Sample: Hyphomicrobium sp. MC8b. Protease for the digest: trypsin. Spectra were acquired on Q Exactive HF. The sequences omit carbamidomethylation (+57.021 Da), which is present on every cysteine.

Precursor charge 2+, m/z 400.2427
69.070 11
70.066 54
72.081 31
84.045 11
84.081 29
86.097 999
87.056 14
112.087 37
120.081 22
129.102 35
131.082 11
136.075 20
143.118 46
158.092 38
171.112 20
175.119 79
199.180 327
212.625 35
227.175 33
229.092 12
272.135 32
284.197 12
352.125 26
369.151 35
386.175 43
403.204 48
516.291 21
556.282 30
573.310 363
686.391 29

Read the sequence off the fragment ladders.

The precursor ion at m/z 400.2427 carries charge 2+, so its neutral mass is 798.471 Da.

The y series goes from the C-terminus, and its starting value is water plus a proton (19.018):
y1 175.119: +156.101 = R
y3 403.204: +228.085 = possibly M + P, or N + N
y4 516.291: +113.087 = L/I
y5 573.310: +57.019 = G
y6 686.391: +113.081 = L/I
Delta mass, final y ion to intact peptide (MH+): 113.09 = L/I

Series: b; read from: N-terminus; start: a proton (1.007):
b2 227.175: +226.168 = perhaps L/I + L/I
b3 284.197: +57.022 = G

These steps get as far as LLGL[228.085]R, leaving the gaps open. Leu and Ile weigh the same, so both are written L.

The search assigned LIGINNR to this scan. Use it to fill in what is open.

228.085: NN, 228.086 by calculation
Total: 798.471 Da calculated, 798.471 Da from the precursor.

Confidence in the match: 99%
Matched peaks: 86.097: immonium L/I, 573.310: y5, 199.180: a2, 175.119: y1, 403.204: y3, 143.118: int(IG-CO), 386.175: y3-NH3, 158.092: y1-NH3, 112.087: immonium R-NH3, 227.175: b2, 272.135: y2-NH3, 556.282: y5-NH3, 686.391: y6, 516.291: y4, 171.112: int(IG), 87.056: immonium N, 229.092: int(NN), 284.197: b3